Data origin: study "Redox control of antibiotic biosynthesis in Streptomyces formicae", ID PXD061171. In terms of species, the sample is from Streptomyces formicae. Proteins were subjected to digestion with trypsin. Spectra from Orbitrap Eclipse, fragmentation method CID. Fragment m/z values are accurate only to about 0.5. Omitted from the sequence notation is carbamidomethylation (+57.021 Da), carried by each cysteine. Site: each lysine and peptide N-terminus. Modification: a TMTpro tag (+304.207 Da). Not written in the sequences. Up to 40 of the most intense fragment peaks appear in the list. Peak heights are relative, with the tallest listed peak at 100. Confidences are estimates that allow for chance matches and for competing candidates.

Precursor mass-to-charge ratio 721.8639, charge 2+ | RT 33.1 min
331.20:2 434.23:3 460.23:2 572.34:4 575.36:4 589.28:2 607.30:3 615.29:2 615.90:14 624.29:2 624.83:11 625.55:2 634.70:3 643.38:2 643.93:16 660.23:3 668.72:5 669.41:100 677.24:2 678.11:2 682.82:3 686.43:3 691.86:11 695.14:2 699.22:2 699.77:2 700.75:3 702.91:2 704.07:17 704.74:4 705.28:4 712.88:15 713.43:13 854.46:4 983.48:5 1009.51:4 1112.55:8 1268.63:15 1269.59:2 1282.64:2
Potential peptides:
- EGYAEEERR (confident, 99%)
Modified residues: only the fixed ones | Mass error: +0.7 ppm | Share of listed intensity explained: 20% | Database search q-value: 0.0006 | Protein: Mannose-6-phosphate isomerase (KY5_3190c, A0A291Q9G4) | Residues: 102-110 | Neutral mass: 1441.713 Da
Peak labels:
m/z 589.28: y4
m/z 1009.51: y8
m/z 434.23: b1
m/z 854.46: b5
m/z 983.48: b6
m/z 1112.55: b7
m/z 1268.63: b8
m/z 572.34: y4-NH3
m/z 712.88: p-H2O++
m/z 1269.59: b8 isotope